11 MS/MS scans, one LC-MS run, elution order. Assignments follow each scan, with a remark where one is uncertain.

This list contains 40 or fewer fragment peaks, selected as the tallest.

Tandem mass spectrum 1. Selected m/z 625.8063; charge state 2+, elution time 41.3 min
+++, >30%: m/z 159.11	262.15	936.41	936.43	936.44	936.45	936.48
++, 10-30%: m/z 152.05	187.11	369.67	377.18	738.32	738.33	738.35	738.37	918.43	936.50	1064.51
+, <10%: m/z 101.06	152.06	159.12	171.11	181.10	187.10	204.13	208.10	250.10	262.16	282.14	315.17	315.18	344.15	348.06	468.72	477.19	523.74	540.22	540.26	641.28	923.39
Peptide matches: {"SVQPTPTYDSR": "99%"}
Formula: C53H83N15O20; Measured neutral mass: 1249.598 Da
Peaks accounted for:
y8: 936.44
y2: 262.15
y6: 738.35
y6++: 369.67
b2: 187.11
y3: 377.18
y8-H2O: 918.43
y9: 1064.51
b3: 315.17
y8++: 468.72
y5: 641.28

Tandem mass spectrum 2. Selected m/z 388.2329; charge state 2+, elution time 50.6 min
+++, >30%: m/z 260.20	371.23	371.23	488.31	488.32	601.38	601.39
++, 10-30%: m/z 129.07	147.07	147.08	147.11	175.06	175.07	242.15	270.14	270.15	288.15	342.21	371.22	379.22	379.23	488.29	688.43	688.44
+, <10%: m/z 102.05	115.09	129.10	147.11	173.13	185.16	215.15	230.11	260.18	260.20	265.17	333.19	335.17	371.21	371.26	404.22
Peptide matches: {"SSLVEIK": "95%"}
Formula: C34H62N8O12; Measured neutral mass: 774.451 Da
Peaks accounted for:
y5: 601.39
y4: 488.31
y2: 260.20
y3-H2O: 371.23
b2: 175.07
b3-H2O: 270.14
parent-H2O++: 379.23
a2: 147.08
b3: 288.15
y6: 688.43
y1: 147.11

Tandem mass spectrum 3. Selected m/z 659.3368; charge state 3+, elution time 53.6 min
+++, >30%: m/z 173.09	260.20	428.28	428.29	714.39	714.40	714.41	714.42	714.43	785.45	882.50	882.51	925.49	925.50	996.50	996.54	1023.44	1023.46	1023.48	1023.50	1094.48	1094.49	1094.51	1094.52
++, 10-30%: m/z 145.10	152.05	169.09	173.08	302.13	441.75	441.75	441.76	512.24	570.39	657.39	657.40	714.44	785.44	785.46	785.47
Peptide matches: {"TAEVLRS[Phospho]ADAPAGSAAPAIK": "90%"}
Formula: C81H139N24O31P; Measured neutral mass: 1974.989 Da
Peaks accounted for:
y4: 428.29
y10: 882.50
b2: 173.09
b10-H3PO4: 996.50
b10: 1094.49
y2: 260.20
y8: 714.41
y9: 785.45
b9-H3PO4: 925.49
b9: 1023.44
a2: 145.10
b3: 302.13
y10++: 441.76
b9++: 512.24
y7: 657.39

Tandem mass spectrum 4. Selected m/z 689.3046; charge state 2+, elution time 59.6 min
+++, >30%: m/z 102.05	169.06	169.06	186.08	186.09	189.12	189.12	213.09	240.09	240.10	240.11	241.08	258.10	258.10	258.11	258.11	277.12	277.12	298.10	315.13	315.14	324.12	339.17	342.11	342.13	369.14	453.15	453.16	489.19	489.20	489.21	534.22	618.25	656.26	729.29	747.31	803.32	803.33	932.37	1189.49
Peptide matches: {"GQEPDEFEEQVA": "99%"}
Formula: C58H84N14O25; Measured neutral mass: 1376.595 Da
Peaks accounted for:
int(EPD): 342.13
b2: 186.08
b3: 315.13
b10: 1189.49
b6: 656.26
b3-NH3: 298.10
int(FEEQ): 534.22
int(PDEF): 489.20
b7: 803.32
b2-NH3: 169.06
y2: 189.12
b8: 932.37

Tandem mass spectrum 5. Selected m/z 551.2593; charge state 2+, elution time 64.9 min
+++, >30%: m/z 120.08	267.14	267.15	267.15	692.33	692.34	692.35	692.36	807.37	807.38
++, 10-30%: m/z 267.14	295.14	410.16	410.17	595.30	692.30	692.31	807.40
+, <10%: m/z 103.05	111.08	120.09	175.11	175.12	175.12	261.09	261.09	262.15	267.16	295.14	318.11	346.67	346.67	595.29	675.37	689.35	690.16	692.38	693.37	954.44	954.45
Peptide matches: {"FFDPM[Dioxidation]GLSR": "85%"}
Formula: C49H72N12O15S; Measured neutral mass: 1100.504 Da
Peaks accounted for:
y6: 692.34
a2: 267.15
y7: 807.37
b3: 410.17
y2: 262.15
b2: 295.14
y6++: 346.67
y5: 595.29
y8: 954.44
y1: 175.12

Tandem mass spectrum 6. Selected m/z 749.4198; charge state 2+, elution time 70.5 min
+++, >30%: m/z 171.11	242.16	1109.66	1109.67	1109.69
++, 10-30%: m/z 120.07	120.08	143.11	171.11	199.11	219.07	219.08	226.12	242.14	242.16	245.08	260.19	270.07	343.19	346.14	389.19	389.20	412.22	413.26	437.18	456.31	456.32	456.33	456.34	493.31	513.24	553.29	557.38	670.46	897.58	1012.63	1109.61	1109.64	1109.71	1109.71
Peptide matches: {"AVAM[Oxidation]PDGGLITPVLK": "75%"}
Measured neutral mass: 1496.825 Da
Peaks accounted for:
b2: 171.11
y11: 1109.66
b4: 389.19
y4: 456.32
y6: 670.46
y9: 897.58

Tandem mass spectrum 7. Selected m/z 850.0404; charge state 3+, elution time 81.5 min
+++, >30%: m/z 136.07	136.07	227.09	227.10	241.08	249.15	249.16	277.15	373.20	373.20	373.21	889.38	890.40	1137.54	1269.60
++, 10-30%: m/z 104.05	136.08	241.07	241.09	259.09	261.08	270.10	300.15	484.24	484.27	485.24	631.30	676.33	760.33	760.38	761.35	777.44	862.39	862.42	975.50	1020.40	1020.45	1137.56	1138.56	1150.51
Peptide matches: {"YIFGGHVAEYMEEMEEEEPEK picked at isotope +2": "90%"}
Formula: C112H160N24O40S2; Measured neutral mass: 2547.099 Da (M+2 peak)
Peaks accounted for:
a2: 249.16
y3: 373.21
b2: 277.15
Y immonium: 136.07
y7: 889.38
b10: 1137.54
y4-H2O: 484.24
y5: 631.30
y6: 760.33

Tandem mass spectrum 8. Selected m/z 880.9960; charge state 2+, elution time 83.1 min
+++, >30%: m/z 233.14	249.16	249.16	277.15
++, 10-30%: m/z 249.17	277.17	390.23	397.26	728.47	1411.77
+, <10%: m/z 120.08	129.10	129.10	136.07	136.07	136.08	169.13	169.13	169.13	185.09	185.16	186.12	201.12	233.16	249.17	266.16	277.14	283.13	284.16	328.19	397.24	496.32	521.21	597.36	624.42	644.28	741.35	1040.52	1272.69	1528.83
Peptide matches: {"IYIVDEDGKPVSIVTL": "80%"}
Measured neutral mass: 1759.977 Da
Peaks accounted for:
b2: 277.15
a2: 249.16
y7: 728.47
b13-H2O: 1411.77
Y immonium: 136.08
int(PVS): 284.16
int(PVSI): 397.24
int(PVSIVT): 597.36
y12: 1272.69
b14: 1528.83

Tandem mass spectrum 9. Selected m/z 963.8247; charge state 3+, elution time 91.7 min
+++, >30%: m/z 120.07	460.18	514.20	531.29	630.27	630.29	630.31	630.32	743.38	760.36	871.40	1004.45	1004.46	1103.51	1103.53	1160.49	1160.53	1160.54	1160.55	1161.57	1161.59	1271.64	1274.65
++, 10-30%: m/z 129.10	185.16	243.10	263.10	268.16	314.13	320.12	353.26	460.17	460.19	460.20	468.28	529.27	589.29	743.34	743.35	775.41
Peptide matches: {"[Carbamyl]-GFDPLGLSKPSEFVVIGVDENDQNAAK": "35%"}
Measured neutral mass: 2888.452 Da
Peaks accounted for:
b6: 630.29
y9: 1004.45
y11: 1160.53
b4: 460.18
y5: 531.29
b7: 743.38
y7: 760.36
y8-H2O: 871.40
y10: 1103.51
b12: 1271.64
y7-NH3: 743.34

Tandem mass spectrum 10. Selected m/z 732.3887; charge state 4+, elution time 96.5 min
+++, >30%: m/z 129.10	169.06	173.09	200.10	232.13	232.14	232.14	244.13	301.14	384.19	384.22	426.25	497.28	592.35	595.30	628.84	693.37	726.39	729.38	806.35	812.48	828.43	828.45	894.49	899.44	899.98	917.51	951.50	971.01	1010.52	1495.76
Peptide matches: {"TAALSALEASAAAAAAQAEALREQLGAADGR picked at isotope +1": "60%"}
Measured neutral mass: 2925.526 Da (M+1 peak)
Peaks accounted for:
b2: 173.09
y2: 232.14
b3: 244.13
b6-H2O: 497.28
y12++: 628.84
y13++: 693.37
y16++: 828.43
b9: 828.45
y9-NH3: 899.44

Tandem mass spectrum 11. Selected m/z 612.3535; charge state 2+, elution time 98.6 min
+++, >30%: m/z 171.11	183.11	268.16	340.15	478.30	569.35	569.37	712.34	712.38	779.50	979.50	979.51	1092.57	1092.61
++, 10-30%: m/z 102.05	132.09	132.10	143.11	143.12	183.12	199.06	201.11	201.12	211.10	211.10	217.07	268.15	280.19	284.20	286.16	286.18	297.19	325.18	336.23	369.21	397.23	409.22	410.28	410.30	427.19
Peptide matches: {"EVESPLGPLGLL": "65%"}
Measured neutral mass: 1222.692 Da
Peaks accounted for:
b10: 979.51
b7: 712.34
b11: 1092.61
int(PLG): 268.16
b3-H2O: 340.15
y6: 569.37
y8: 779.50
a1: 102.05
y1: 132.10
b2-H2O: 211.10
y3-H2O: 284.20
b4-H2O: 427.19

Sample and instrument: Material from Chlamydomonas reinhardtii was analysed. Phosphoproteomics of Chlamydomonas reinhardtii wild type and phototropin mutant cells to find kinases in the phototropin signaling pathway. Cells were dark acclimated and then exposed to blue light. Proteins were proteolysed with trypsin. Instrument used: TripleTOF 5600.